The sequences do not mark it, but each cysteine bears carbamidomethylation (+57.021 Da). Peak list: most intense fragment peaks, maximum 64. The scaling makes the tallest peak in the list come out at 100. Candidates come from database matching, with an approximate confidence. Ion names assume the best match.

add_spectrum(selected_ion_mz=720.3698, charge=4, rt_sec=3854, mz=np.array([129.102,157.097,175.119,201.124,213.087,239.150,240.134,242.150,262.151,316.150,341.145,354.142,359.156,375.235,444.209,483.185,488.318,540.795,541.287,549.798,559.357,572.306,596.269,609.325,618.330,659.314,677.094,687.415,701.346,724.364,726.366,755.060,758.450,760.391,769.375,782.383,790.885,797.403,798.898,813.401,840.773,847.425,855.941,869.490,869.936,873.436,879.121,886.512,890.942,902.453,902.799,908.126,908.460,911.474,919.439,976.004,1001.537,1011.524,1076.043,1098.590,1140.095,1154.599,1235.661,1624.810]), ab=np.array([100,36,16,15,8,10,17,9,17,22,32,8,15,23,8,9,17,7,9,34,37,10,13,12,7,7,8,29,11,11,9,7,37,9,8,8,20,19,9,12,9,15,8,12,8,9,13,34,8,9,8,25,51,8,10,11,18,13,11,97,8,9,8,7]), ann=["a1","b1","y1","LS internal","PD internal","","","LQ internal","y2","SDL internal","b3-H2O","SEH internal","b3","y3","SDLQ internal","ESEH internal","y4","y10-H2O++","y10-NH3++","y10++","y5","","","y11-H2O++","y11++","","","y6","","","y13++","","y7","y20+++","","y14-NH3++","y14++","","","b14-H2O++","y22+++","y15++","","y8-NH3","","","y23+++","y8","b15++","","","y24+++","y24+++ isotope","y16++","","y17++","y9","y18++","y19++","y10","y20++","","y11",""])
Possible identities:
- [Carbamyl]-LSDLQKEAEKLESEHPDQAQAILSR (prob. 99%)
PTMs: carbamylation on the N-terminus
Intensity explained: 82%
Backbone bonds with an ion: 22 of 24
From protein: Spectrin beta chain, non-erythrocytic 1 (SPTBN1, Q01082)
Protein positions: 1012-1036
Residues whose order the peaks leave open: L4-Q5, S13-E14

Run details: Taxon: Homo sapiens. Sample conditions: clinical group: histologically normal; time: fetal; material: ovary; extract: basic reversed-phase peptide fractionation; method: basic reversed-phase fractionation, LTQ Orbitrap Elite; fraction: 07. The peptides result from digestion with trypsin. The spectra were recorded with HCD fragmentation.